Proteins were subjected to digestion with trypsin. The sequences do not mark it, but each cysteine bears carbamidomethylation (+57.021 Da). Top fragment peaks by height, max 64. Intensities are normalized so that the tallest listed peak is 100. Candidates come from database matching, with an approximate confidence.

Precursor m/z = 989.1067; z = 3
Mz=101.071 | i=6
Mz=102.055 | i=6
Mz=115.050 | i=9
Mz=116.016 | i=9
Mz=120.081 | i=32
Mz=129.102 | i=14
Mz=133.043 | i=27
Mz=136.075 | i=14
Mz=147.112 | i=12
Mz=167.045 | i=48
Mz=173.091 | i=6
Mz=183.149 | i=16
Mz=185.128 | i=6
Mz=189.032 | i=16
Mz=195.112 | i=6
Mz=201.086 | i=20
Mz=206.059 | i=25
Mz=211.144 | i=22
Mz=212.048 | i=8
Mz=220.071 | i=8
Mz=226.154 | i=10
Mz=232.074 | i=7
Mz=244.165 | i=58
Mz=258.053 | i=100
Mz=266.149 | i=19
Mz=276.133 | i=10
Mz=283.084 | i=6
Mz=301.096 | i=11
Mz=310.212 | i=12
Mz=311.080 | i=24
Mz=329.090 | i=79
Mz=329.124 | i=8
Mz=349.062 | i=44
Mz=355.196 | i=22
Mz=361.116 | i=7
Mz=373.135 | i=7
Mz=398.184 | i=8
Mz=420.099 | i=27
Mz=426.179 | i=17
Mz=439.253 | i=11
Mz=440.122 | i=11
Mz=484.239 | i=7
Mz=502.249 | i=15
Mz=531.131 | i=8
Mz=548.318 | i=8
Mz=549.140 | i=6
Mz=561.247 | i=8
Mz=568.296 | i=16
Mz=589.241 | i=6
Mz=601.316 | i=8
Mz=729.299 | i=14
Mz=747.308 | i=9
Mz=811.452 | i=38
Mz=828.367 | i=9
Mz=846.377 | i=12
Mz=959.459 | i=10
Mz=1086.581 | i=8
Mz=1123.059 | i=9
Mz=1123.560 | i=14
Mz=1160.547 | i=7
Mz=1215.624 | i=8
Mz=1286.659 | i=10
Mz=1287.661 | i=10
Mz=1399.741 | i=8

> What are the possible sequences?
(fo)-CCAEGDPPACYGTVLAEFQPLVEEPK [90%]

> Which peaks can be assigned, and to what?
147.11  y1
244.17  y2
502.25  y4
601.32  y5
811.45  y7
1086.58  y9
1215.62  y10
1286.66  y11
1399.74  y12
1123.06  y20^2
189.03  b1
349.06  b2
420.10  b3
549.14  b4
129.10  y1-H2O
226.15  y2-H2O
355.20  y3-H2O
484.24  y4-H2O
531.13  b4-H2O
266.15  int PPA
310.21  int PLV
361.12  int CAE
373.14  int AEGD
426.18  int PPAC
439.25  int PLVE
568.30  int PLVEE
589.24  int PPACY
101.07  immonium Q
102.06  immonium E
120.08  immonium F
133.04  immonium C(cam)
136.08  immonium Y
1123.56  y20^2 iso1
1287.66  y11 iso1

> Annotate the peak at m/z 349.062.
Peak at m/z 349.062, assigned b2: the first 2 residues (CC), charge 1+.

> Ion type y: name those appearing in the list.
y1, y2, y4, y5, y7, y9, y10, y11, y12 and y20.